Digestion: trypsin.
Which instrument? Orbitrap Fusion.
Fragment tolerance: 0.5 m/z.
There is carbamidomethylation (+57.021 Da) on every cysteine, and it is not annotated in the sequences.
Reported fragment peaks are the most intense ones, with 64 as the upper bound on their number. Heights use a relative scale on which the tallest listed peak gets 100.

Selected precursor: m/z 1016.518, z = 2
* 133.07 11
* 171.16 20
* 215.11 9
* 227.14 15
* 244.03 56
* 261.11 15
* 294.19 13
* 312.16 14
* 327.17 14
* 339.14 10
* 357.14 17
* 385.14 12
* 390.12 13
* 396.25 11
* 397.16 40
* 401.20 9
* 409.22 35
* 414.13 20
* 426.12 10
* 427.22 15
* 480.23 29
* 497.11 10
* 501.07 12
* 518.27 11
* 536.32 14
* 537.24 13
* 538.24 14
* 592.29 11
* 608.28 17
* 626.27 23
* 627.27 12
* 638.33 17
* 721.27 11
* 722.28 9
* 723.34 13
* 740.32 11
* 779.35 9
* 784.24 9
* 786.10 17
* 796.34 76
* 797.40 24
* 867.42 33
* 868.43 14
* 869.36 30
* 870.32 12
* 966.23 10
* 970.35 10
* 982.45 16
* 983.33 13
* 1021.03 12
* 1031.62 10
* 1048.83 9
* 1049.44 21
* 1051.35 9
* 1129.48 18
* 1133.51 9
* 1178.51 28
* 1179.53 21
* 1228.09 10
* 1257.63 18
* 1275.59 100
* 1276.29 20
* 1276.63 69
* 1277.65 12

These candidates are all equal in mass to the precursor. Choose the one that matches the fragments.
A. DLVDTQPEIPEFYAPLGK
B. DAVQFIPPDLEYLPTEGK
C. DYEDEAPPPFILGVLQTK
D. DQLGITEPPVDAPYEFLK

D, which is DQLGITEPPVDAPYEFLK.

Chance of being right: 99%
Peak annotations: 244.03 b2 | 339.14 b3-18 | 357.14 b3 | 397.16 b4-17 | 414.13 b4 | 518.27 y4-18 | 536.32 y4 | 638.33 y11^2+ | 740.32 b7-17 | 779.35 y6-17 | 796.34 y6 | 797.40 y6 13C | 867.42 y7 | 868.43 y7 13C | 982.45 y8 | 1178.51 y10 | 1179.53 y10 13C | 1257.63 y11-18 | 1275.59 y11